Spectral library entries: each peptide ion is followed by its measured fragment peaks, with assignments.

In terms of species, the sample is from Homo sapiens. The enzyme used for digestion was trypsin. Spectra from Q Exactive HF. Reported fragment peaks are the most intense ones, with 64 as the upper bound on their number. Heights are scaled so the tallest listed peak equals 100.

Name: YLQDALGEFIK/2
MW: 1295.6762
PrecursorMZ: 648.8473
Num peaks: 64
110.072 6
120.081 21 imm(F)
129.103 25 y1-H2O+
130.087 6 y1-NH3+
131.119 4
136.076 100 imm(Y)
143.118 8 int LG-CO
147.113 16 y1+
157.134 6 int AL-CO
159.077 7 int DA-CO
171.076 5
171.113 6 int LG
175.120 17
185.129 12 int AL
185.166 4
187.071 5 int DA
198.088 4
201.124 6
213.088 4
216.096 6
217.082 9
229.119 5
242.151 6 int LQ
244.093 8 int QD
249.160 50 a2+
256.167 7
260.198 6 y2+
272.173 7
276.168 11
277.157 9 b2+
300.155 4 int DAL
315.131 5 int QDA
330.168 5
334.139 7 int GEF
357.177 5 int LQD
407.266 8 y3+
411.191 4
447.224 4 int LGEF
486.224 4
501.766 7 y9-H2O++
589.314 4
593.329 20 y5+
595.290 4
597.262 4
644.378 6
688.385 4
706.418 12 y6+
743.349 4
761.375 6 b7+
766.462 4
777.456 11 y7+
868.395 15
876.534 4
892.481 19 y8+
895.505 4
911.442 5
941.580 4
959.508 4
967.465 11
968.487 4
1002.523 4 y9-H2O+
1003.513 16 y9-NH3+
1020.544 14 y9+
1133.625 4 y10+
Match confidence: 99%

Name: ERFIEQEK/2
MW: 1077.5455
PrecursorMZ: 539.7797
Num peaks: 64
110.072 15
115.087 7
120.081 24 imm(F)
129.066 9
129.103 100 y1-H2O+
130.087 49 y1-NH3+
136.076 12
147.113 69 y1+
158.093 8
159.113 17
175.119 34
191.118 15
203.103 10
219.114 6
231.098 15
240.100 10 int EQ-H2O
240.136 19
241.084 6
244.094 8
258.111 7 int EQ
258.147 29 y2-H2O+
269.125 15 b2-NH3+
276.156 13 y2+
278.153 8
286.152 12 b2+
324.155 6
338.147 18
365.188 6
386.201 9 y3-H2O+
387.189 14 y3-NH3+
388.223 6
416.193 6 b3-NH3+
433.221 9 b3+
475.261 15 y7++
495.767 6
513.031 9
513.282 16
518.312 14 a4+
522.266 7
528.309 6
530.303 10
530.781 26 precursor-H2O++
531.274 18 precursor-NH3++
533.258 9 y4+
546.306 26 b4+
645.401 7
647.354 18 a5+
657.338 9 b5-H2O+
674.364 7
675.348 81 b5+
692.376 16
746.445 10
760.352 6
775.412 19 a6+
793.411 10 y6+
803.407 56 b6+
814.437 7
875.497 8
903.491 6
904.456 41 a7+
932.450 40 b7+
949.481 6
950.465 13
1032.542 20
Match confidence: 99%